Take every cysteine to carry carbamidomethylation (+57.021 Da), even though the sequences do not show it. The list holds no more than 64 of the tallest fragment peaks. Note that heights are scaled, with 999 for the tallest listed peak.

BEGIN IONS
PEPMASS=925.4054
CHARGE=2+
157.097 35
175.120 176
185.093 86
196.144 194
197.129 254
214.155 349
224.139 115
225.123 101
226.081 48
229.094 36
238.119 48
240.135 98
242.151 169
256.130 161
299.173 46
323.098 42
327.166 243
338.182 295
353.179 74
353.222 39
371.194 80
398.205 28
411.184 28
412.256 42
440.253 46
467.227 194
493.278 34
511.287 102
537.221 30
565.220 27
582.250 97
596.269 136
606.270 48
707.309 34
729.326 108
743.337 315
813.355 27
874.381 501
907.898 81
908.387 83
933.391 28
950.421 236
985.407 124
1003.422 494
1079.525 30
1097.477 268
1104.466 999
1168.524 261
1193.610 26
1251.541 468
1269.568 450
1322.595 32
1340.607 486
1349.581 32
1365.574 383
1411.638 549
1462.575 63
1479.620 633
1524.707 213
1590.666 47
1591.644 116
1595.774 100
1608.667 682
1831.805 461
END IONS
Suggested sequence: QLENNFTEMFEEYR (confidence 0.99)
Monoisotopic mass: 1848.7989 Da
Error: -1.4 ppm
Share of listed intensity explained: 57%
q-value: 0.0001
Protein match: Protein FAM98A (LOC113505056, A0A7E5WRW4)
Residues: 203-216
Protein's organism: Trichoplusia ni
Precursor neutral mass: 1848.796 Da
Residues whose order the peaks leave open: Q1-L2
Marked peaks: y1 (175.120) | a2 (214.155) | b2-H2O (224.139) | b2-NH3 (225.123) | internal-NN (229.094) | b2 (242.151) | y2 (338.182) | b3-H2O (353.179) | b3 (371.194) | y3 (467.227) | b5-NH3 (582.250) | y4 (596.269) | b6-NH3 (729.326) | y5 (743.337) | y6 (874.381) | y7-H2O (985.407) | y7 (1003.422) | y8 (1104.466) | y9 (1251.541) | y10 (1365.574) | y11 (1479.620) | y12-H2O (1590.666) | y12-NH3 (1591.644) | y12 (1608.667)

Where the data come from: Organisms in this study: Spodoptera frugiperda and Trichoplusia ni. Sample details: strain: High Five; material: cells; extract: tryptic peptides, high pH reversed-phase prefractionated; method: MaxQuant Andromeda peak list, HCD FTMS. The peptides result from digestion with trypsin. Processing: isotope clusters collapsed and converted to charge 1; other peaks left as measured.